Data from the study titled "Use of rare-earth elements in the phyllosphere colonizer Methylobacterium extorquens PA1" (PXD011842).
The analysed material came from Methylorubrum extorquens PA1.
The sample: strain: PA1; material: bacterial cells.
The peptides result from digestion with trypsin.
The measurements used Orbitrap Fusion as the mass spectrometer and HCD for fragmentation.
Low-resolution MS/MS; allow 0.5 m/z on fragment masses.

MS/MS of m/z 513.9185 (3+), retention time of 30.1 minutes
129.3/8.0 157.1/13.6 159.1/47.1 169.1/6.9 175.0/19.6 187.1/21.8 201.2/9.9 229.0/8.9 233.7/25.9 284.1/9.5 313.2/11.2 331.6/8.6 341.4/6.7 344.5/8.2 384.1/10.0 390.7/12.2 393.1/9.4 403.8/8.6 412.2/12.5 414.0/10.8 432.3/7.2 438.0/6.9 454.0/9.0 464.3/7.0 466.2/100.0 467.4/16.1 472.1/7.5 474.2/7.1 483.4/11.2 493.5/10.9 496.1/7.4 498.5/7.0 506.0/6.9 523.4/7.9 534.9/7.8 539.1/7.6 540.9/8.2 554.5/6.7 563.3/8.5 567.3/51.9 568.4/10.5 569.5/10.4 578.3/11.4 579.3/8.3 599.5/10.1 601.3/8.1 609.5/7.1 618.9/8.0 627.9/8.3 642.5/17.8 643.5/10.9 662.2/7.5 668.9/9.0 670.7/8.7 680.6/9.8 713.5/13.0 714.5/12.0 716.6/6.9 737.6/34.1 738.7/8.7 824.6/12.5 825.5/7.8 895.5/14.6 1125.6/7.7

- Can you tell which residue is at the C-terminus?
  R (arginine).

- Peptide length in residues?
  Residue count: 15.

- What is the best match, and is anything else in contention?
  VSVEDDGTGITPGHR - 99%

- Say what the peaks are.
  y1-H2O or y2^2 at 157.1 | a2 at 159.1 | b2-H2O at 169.1 | y1 at 175.0 | b2 at 187.1 | y4^2 at 233.7 | y5^2 at 284.1 | y4 at 466.2 | y4 iso1 at 467.4 | y10^2 at 506.0 | y11-H2O^2 at 554.5 | y11^2 at 563.3 | y5 at 567.3 | y5 iso1 at 568.4 | y12-H2O^2 at 618.9 | y12^2 at 627.9 | y7 at 737.6 | y7 iso1 at 738.7 | y9 at 895.5 | y11 at 1125.6

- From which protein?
  Oxygen sensor histidine kinase NreB (KEC54_25600, A0AAX3WDS9), residues 435 to 449; number of other genes with the same peptide: 2.

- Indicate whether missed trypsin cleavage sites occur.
  No missed sites.

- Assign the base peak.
  m/z 466.2 is due to y4, that is, the last 4 residues (PGHR), charge 1+.

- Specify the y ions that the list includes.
  y1, y4, y5, y7, y9, y10, y11 and y12.